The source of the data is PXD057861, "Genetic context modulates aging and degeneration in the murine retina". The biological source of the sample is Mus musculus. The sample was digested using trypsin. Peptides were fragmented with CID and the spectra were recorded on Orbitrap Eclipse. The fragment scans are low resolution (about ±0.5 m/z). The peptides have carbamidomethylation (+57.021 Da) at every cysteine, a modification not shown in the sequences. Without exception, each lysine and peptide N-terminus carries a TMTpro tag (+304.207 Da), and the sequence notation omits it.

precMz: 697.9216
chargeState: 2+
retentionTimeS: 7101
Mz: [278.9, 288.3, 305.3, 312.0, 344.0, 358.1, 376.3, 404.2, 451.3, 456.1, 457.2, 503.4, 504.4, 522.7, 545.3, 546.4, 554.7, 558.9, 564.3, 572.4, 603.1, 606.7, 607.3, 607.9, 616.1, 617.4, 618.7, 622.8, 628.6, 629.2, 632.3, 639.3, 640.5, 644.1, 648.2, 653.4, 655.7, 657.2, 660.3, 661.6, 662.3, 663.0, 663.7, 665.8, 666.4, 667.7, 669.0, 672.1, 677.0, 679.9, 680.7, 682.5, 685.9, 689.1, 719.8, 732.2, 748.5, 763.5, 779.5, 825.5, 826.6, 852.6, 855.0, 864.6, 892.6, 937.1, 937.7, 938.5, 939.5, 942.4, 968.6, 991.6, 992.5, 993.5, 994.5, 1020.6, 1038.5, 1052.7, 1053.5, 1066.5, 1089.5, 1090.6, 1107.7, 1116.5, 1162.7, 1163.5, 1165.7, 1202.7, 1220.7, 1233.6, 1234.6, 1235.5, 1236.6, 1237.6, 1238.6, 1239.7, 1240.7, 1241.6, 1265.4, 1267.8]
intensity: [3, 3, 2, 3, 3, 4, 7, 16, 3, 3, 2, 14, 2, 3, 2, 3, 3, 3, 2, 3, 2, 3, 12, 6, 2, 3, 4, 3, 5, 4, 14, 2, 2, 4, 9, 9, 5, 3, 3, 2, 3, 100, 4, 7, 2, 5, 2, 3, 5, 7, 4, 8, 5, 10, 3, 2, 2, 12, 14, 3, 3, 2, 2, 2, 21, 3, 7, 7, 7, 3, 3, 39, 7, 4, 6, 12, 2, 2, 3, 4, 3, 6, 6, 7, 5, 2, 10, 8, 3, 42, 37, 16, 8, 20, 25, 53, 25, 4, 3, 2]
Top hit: VVEFLQSLR
How sure: 99%
Modified residues: only the fixed ones
Molecular formula: C58[13C]7H108N14[15N]2O17
Share of listed intensity explained: 24%
Bond coverage: 6 of 8
Protein match: TERF1-interacting nuclear factor 2 (Tinf2, Q9QXG9)
Protein's organism: Mus musculus
Measured neutral mass: 1393.829 Da
Residues whose order the peaks leave open: V2-E3, L5-Q6
Peak assignments: 288.3 y2, 376.3 a1, 404.2 b1, 503.4 b2 or y4, 632.3 b3, 689.1 precursor-H2O++, 763.5 y6, 779.5 b4, 892.6 y7 or b5, 991.6 y8, 992.5 y8 iso1, 1020.6 b6, 1090.6 b7-NH3, 1107.7 b7, 1202.7 b8-H2O, 1220.7 b8